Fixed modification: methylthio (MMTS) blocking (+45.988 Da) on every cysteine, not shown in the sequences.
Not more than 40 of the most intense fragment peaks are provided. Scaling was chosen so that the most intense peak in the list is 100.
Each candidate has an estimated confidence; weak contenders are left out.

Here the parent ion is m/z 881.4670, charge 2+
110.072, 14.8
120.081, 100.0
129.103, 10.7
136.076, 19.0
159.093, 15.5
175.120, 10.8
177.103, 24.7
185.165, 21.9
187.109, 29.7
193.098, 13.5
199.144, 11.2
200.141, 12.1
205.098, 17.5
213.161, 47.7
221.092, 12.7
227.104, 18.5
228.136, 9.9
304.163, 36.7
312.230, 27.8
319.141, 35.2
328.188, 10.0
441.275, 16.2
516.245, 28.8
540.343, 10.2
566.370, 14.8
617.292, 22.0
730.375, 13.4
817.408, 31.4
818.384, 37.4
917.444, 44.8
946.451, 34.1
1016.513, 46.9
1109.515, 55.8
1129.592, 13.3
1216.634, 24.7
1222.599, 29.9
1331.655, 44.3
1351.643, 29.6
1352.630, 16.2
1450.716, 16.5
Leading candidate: LVVVELYESLTPDER 99%
Chemical formula: C79H128N18O27; Precursor mass error: -0.1 ppm; Explained intensity: 46%; Backbone bonds with an ion: 12 of 14; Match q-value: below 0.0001; From protein: ER membrane protein complex subunit 1 (EMC1, P25574); Residues: 557-571; Observed mass: 1760.919 Da
Annotation:
175.120	y1
304.163	y2
516.245	y4
617.292	y5
730.375	y6
817.408	y7
946.451	y8
1109.515	y9
1222.599	y10
1351.643	y11
1450.716	y12
213.161	b2
312.230	b3
540.343	b5
185.165	a2
199.144	int. VV
328.188	int. VVE
441.275	int. VVEL
136.076	imm Y

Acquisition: The sample originates from Saccharomyces cerevisiae. The protein sample was treated with trypsin for digestion.